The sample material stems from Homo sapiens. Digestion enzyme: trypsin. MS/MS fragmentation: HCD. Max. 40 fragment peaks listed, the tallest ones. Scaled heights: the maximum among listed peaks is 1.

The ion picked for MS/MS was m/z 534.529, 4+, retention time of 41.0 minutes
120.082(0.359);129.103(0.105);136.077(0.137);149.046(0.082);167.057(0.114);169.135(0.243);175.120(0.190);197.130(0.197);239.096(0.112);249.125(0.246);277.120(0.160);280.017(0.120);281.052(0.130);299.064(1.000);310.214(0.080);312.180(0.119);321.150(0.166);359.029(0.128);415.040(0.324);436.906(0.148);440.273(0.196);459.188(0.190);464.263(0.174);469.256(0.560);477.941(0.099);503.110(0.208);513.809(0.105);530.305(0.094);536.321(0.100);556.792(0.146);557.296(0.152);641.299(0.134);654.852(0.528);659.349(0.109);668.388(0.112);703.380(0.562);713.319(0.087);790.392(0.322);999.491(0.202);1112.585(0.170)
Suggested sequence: QSENISAPPVLSEDIDKHR [confident, 99%]
Modified residues: none | Calculated monoisotopic mass: 2134.0655 Da | Intensity explained: 43% | Bonds covered: 9 of 18 | Protein: DmX-like protein 2 (DMXL2, Q8TDJ6) | Protein positions: 2398-2416 | Species: Homo sapiens | Neutral mass: 2134.087 Da
Marked peaks: [(175.12, "y1"), (310.21, "PVL internal"), (312.18, "y2"), (436.91, "y11(3+)"), (440.27, "y3"), (459.19, "b4"), (469.26, "y12(3+)"), (556.79, "y9(2+)"), (557.30, "y9(2+)+i"), (641.30, "b6-18"), (654.85, "y11(2+)"), (668.39, "y5"), (703.38, "y12(2+)"), (713.32, "b7-17"), (999.49, "y8"), (1112.59, "y9")]